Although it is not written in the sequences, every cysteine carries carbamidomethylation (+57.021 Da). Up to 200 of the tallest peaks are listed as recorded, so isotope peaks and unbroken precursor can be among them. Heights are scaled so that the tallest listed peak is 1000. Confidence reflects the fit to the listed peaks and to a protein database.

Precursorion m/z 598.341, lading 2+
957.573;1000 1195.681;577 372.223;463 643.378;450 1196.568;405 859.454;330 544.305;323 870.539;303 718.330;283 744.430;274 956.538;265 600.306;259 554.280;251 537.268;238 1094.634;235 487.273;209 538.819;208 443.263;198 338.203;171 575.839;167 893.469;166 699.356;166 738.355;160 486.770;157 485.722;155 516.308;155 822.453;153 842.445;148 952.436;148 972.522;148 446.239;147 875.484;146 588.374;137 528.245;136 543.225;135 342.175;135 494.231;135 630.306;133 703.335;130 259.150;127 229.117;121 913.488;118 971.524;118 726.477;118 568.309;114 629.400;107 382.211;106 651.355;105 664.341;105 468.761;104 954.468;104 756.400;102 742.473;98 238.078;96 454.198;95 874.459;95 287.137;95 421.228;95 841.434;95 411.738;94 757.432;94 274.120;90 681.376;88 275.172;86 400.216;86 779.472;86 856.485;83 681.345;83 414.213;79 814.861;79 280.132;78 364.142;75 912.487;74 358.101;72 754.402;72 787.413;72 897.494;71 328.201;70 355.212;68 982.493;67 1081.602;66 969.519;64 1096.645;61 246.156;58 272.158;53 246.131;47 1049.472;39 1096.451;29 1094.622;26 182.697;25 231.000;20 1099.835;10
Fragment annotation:
454.198 → b4
516.308 → y4
538.819 → y9-H2O^2
629.400 → y5
742.473 → y6
870.539 → y7
957.573 → y8
1094.634 → y9
1195.681 → prec
Peptide matches:
* THSQLLIIDR: high, 99%
Formula: C52H90N16O16; Backbone bonds with an ion: 6 of 9; Organism: Homo sapiens

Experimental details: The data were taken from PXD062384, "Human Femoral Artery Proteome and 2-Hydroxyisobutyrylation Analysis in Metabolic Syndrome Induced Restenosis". The origin of the sample is Homo sapiens. Proteolysis was carried out with trypsin. Mass spectrometer: timsTOF Pro. The peak lists were processed by MaxQuant, which moves fragments of known charge to their 1+ m/z.